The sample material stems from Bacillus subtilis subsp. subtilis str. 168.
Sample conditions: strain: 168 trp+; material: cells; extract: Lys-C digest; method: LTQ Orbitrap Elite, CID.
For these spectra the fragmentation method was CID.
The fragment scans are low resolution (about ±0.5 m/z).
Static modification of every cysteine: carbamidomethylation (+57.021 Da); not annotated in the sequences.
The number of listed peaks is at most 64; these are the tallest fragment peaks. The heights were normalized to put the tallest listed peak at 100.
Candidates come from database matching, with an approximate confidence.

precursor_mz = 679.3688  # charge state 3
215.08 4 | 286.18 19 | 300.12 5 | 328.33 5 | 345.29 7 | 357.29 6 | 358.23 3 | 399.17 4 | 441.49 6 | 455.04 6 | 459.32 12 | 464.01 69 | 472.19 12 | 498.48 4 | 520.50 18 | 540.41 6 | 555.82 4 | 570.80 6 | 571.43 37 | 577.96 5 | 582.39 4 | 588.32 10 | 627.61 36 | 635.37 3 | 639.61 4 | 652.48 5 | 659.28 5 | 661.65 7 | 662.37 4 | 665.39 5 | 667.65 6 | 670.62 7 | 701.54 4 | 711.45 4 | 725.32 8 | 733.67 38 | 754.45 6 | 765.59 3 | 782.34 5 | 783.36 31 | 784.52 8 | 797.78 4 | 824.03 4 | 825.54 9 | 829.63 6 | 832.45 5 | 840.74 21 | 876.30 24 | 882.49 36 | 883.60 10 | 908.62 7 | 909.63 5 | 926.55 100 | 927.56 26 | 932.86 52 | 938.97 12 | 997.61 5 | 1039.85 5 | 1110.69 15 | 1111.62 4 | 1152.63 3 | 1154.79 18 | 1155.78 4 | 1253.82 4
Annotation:
| m/z | ion |
|---|---|
| 286.18 | b2 |
| 328.33 | y3-NH3 |
| 345.29 | y3 |
| 357.29 | b3 |
| 459.32 | y4 |
| 464.01 | y8++ |
| 472.19 | b4 |
| 520.50 | y9++ |
| 555.82 | b10++ |
| 571.43 | b5 |
| 577.96 | y10++ |
| 588.32 | y5 |
| 627.61 | y11++ |
| 652.48 | b6-H2O |
| 701.54 | y6 |
| 733.67 | y13++ |
| 783.36 | y14++ or b7 |
| 829.63 | y7 |
| 840.74 | y15++ |
| 876.30 | y16++ |
| 882.49 | b8 |
| 883.60 | b8 iso1 |
| 908.62 | y8-H2O |
| 909.63 | y8-H2O iso1 |
| 926.55 | y8 |
| 927.56 | y8 iso1 |
| 932.86 | y17++ |
| 997.61 | b9 |
| 1110.69 | b10 |
| 1111.62 | b10 iso1 |
| 1154.79 | y10 |
| 1155.78 | y10 iso1 |
| 1253.82 | y11 |
Assignment: [Carbamyl]-ELADVVLVDIPQLENPTK, 90%
Elemental formula: C90H150N22O31 | Theoretical neutral mass: 2035.0837 Da | Precursor mass error: +0.4 ppm | Intensity explained: 80% | Cleavages seen: 14 of 17 | From protein: Malate dehydrogenase (mdh, P49814) | Location: 28-45